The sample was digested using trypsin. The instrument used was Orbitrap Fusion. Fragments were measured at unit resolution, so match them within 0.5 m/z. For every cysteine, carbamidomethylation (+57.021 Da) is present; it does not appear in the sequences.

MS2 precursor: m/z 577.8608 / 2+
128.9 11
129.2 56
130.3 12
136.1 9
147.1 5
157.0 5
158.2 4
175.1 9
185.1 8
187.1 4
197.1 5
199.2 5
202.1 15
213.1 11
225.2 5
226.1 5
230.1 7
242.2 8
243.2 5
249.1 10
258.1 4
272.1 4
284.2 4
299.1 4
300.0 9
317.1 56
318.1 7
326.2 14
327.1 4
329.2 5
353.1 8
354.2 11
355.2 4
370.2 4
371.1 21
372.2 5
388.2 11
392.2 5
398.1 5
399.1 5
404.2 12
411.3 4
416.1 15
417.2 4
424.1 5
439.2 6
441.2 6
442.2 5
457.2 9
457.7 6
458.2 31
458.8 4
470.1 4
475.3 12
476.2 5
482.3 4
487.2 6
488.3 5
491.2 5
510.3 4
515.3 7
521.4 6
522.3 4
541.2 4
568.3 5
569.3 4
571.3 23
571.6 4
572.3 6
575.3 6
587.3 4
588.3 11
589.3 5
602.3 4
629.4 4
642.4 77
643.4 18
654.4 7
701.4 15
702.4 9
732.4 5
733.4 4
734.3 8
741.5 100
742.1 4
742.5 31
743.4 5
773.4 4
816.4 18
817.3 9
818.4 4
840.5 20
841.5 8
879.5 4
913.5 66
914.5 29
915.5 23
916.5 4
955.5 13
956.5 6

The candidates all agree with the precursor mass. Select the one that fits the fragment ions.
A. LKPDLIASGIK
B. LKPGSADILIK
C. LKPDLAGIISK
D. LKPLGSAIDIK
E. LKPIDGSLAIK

LKPDLIASGIK, choice A.

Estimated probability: 99%
Assignments:
129.2: y1-H2O
147.1: y1
225.2: b2-NH3
317.1: y3
404.2: y4
457.2: y5-H2O or y9^2
458.2: y5-NH3
475.3: y5
476.2: y5 isotope
571.3: y6-NH3
588.3: y6
589.3: y6 isotope
701.4: y7
816.4: y8
817.3: y8 isotope
913.5: y9
914.5: y9 isotope